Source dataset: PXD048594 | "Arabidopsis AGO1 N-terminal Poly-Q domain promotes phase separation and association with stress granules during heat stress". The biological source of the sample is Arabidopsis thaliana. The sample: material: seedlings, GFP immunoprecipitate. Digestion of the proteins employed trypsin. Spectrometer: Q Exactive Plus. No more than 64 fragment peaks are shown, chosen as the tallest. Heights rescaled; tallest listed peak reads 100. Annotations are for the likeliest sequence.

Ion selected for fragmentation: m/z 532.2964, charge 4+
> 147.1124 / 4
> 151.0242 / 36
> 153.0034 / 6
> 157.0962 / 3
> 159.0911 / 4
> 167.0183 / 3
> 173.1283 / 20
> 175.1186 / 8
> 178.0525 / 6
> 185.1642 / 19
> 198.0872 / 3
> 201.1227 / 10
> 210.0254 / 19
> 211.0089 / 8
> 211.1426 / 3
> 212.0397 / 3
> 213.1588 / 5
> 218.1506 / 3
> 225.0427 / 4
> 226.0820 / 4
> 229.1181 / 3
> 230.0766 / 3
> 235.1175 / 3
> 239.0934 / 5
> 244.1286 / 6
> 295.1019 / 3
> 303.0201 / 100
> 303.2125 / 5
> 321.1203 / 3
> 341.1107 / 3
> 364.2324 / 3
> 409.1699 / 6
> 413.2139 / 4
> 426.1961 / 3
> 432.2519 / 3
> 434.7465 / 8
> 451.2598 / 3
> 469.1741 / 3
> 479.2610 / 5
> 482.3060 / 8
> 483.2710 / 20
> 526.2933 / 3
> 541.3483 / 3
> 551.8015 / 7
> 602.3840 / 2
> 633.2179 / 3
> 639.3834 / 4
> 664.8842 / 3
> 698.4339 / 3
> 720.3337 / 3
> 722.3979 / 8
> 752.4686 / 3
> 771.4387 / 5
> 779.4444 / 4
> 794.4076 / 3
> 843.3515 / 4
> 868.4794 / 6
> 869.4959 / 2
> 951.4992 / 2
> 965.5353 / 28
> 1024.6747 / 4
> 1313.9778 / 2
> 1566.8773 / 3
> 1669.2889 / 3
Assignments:
- 175.1186: y1 +R
- 303.2125: y2 +K
- 432.2519: y3 +E
- 771.4387: y6 +PEL
- 868.4794: y7 +P
- 434.7465: y7++
- 965.5353: y8 +P
- 483.2710: y8++
- 551.8015: y9++ +H
- 664.8842: y11++ +LL
- 722.3979: y12++ +D
- 213.1588: b2 +VL
- 185.1642: a2
- 364.2324: internal-LLH
- 479.2610: internal-DLLH
Interpretation: VLQNDIDLLHPPPELEKR - almost certain, 99%
Precursor mass error: +1.6 ppm | Intensity explained: 28% | Source protein: Small ribosomal subunit protein eS27w (RPS27D, Q8L953) | Position in protein: 2-19 | Species: Arabidopsis thaliana | Precursor neutral mass: 2125.156 Da | Order not fixed by the main ion series: V1-L2, Q3-I6, P13-L15